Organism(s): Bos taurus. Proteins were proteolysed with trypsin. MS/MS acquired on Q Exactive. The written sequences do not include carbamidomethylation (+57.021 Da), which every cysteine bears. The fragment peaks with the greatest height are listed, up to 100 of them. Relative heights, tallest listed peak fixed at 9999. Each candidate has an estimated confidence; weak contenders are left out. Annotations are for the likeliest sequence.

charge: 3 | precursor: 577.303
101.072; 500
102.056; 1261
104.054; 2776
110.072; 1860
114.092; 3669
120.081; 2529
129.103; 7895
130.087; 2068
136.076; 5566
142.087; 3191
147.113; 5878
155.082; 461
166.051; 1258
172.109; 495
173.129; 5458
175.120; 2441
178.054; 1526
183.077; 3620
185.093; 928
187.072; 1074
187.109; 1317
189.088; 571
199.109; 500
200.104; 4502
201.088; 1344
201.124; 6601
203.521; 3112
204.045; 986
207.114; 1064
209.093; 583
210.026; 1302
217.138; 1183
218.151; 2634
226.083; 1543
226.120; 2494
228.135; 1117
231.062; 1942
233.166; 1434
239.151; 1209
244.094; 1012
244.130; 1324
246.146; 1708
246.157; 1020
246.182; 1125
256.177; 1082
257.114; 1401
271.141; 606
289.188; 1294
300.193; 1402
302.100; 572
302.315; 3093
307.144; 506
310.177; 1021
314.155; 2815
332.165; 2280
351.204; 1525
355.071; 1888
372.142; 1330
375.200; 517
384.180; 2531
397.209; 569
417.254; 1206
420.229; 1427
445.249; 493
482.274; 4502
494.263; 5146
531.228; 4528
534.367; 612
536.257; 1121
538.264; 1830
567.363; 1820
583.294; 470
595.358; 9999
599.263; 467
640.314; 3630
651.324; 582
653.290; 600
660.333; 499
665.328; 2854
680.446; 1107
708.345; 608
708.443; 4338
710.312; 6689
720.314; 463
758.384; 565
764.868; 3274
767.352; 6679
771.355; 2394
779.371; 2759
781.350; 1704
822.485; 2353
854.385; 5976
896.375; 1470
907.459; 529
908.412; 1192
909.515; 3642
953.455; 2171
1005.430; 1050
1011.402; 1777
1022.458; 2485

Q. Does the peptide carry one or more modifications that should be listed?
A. Nope.

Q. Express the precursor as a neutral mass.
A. Evaluating 3 × (m/z − 1.00728) gives 1728.887 Da.

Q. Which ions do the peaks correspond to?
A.
m/z 147.113: y1 +K
m/z 310.177: y2 +Y
m/z 397.209: y3 +S
m/z 199.109: y3²⁺
m/z 494.263: y4 +P
m/z 665.328: y6 +GN
m/z 779.371: y7 +N
m/z 908.412: y8 +E
m/z 1022.458: y9 +N
m/z 256.177: b2 +VR
m/z 482.274: b4 +PE
m/z 595.358: b5 +I
m/z 708.443: b6 +I
m/z 822.485: b7 +N
m/z 129.103: y1-H2O
m/z 130.087: y1-NH3
m/z 1005.430: y9-NH3
m/z 239.151: b2-NH3
m/z 567.363: a5
m/z 680.446: a6
m/z 102.056: immonium E
m/z 136.076: immonium Y

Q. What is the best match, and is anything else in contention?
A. VRPEIINENGNPSYK
Confidence: 0.99

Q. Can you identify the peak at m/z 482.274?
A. What appears at m/z 482.274 is b4, namely the first 4 residues (VRPE), charge 1+.

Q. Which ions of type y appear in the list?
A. y1, y2, y3, y4, y6, y7, y8 and y9.

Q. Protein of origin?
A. Thioredoxin domain-containing protein 12 (TXNDC12, Q5E936), residues 124 to 138.

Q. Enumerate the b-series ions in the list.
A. b2, b4, b5, b6 and b7.